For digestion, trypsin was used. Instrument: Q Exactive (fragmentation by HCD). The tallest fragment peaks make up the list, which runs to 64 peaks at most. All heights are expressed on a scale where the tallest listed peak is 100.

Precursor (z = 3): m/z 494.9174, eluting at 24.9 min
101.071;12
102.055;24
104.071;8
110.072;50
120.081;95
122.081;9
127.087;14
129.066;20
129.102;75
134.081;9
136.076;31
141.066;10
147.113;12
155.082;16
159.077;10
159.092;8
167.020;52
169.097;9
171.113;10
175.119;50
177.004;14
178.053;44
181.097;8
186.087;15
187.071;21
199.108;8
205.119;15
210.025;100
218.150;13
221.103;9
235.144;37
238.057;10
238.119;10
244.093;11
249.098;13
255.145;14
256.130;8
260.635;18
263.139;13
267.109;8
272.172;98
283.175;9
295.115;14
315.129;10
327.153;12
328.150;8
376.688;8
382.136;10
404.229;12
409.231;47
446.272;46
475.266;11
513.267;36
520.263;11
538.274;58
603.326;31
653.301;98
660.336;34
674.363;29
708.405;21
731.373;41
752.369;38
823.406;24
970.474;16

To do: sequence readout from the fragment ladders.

For the precursor at m/z 494.9174 in charge state 3+, the neutral mass is 1481.730 Da.

From the C-terminus, the y series, with water plus one proton (19.018) as its origin:
y1 175.119: +156.101 = R
y2 272.172: +97.053 = P
y3 409.231: +137.059 = H
y4 538.274: +129.043 = E
y5 653.301: +115.027 = D
y6 752.369: +99.068 = V
y7 823.406: +71.037 = A
y8 970.474: +147.068 = F
Beyond the last y ion, up to the whole peptide (MH+): 512.26 = a gap of unknown composition

b series, read from the N-terminus, beginning at a proton (1.007):
b? 283.175: +282.168 = a gap of unknown composition
b? 513.267: +230.092 = possibly E + T, or M + V (order not shown)
b? 660.336: +147.069 = F
b? 731.373: +71.037 = A

These singly charged ions give only part of the sequence: [282.168][230.092]FAVDEHPR.

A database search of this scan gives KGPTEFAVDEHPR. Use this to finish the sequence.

- KGP: calculated 282.169, observed 282.168
- TE: calculated 230.090, observed 230.092
Total: 1481.726 Da calculated, 1481.730 Da from the precursor.

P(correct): 99%
Interpreted peaks:
175.119 y1
272.172 y2
409.231 y3
205.119 y3 2+
538.274 y4
653.301 y5
327.153 y5 2+
752.369 y6
376.688 y6 2+
823.406 y7
970.474 y8
283.175 b3
513.267 b5
660.336 b6
731.373 b7
255.145 y2-NH3
520.263 y4-H2O
260.635 y4-H2O 2+
169.097 b2-NH3
127.087 internal GP-CO
155.082 internal GP
171.113 internal AV
181.097 internal PT-H2O
199.108 internal PT
238.119 internal GPT-H2O
249.098 internal EH-H2O
256.130 internal GPT
267.109 internal EH
328.150 internal PTE
382.136 internal DEH
102.055 immonium E
110.072 immonium H
120.081 immonium F
Looks chimeric with: AGGEAGAAWAK, charge 2, m/z 494.75; its peaks: b2 129.066, y1 147.113, b3 186.087, y2 218.150, b4 315.129, y3 404.229, y4 475.266, y6 603.326, y7 674.363